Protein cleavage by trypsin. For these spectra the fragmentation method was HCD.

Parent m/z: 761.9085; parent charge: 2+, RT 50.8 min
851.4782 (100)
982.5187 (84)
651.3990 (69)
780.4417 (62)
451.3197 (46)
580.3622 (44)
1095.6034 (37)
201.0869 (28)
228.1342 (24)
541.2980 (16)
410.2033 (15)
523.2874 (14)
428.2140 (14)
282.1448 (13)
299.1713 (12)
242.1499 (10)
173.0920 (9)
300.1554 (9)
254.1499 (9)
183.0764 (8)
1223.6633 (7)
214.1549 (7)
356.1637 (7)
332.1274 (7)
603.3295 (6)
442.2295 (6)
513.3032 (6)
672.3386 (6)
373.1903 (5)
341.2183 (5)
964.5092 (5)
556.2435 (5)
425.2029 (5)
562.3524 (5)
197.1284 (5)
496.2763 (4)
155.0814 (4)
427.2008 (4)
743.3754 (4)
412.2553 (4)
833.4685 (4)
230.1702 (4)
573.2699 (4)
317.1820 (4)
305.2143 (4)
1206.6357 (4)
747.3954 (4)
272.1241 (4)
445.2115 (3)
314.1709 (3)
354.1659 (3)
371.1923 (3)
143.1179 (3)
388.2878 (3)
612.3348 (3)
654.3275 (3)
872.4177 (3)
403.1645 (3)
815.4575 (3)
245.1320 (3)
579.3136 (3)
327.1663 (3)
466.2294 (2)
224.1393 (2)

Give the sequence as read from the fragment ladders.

A neutral mass of 1521.802 Da follows from the precursor at m/z 761.9085 with charge 2+.

y ions: C-terminus first, starting mass water plus a proton (19.018):
y1 451.3197: +432.3019 = K(+304.21)
y2 580.3622: +129.0425 = E
y3 651.3990: +71.0368 = A
y4 780.4417: +129.0427 = E
y5 851.4782: +71.0365 = A
y6 982.5187: +131.0405 = M
y7 1095.6034: +113.0847 = L/I
y8 1223.6633: +128.0599 = Q
MH+ - last y ion: 299.15 = possibly L/I + W (order not shown)

We read the b series from the N-terminus, starting from a proton (1.007):
b2 201.0869: +200.0796 = possibly A + E (order not shown)
b3 300.1554: +99.0685 = V
b4 428.2140: +128.0586 = Q
b5 541.2980: +113.0840 = L/I
b6 672.3386: +131.0406 = M
b7 743.3754: +71.0368 = A
b8 872.4177: +129.0423 = E
Difference between MH+ less water and the last b ion: 632.38 = a gap, not read here

From these steps alone: <200.0796>VQLMAEAEK[TMTpro]. L stands for leucine or isoleucine, which have the same mass.

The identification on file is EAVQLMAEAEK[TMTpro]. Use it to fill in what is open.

200.0796: EA, 200.080 by calculation
The peptide's calculated mass is 1521.803 Da.

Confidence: 0.99
Marked peaks: a2 173.0920, b2-H2O 183.0764, b2 201.0869, internal QL-CO 214.1549, internal VQ 228.1342, internal QL 242.1499, internal LM 245.1320, internal AEA 272.1241, b3-H2O 282.1448, internal AVQ 299.1713, b3 300.1554, whole tag 305.2143, internal MAE 332.1274, internal VQL 341.2183, internal QLM 373.1903, internal MAEA 403.1645, b4-H2O 410.2033, internal AVQL 412.2553, b4 428.2140, internal LMAE 445.2115, y1 451.3197, a5 513.3032, b5-H2O 523.2874, b5 541.2980, y2-H2O 562.3524, y2 580.3622, y8-H2O++ 603.3295, y8++ 612.3348, y3 651.3990, b6-H2O 654.3275, b6 672.3386, b7 743.3754, y4 780.4417, y5-H2O 833.4685, y5 851.4782, b8 872.4177, y6-H2O 964.5092, y6 982.5187, y7 1095.6034, y8-NH3 1206.6357, y8 1223.6633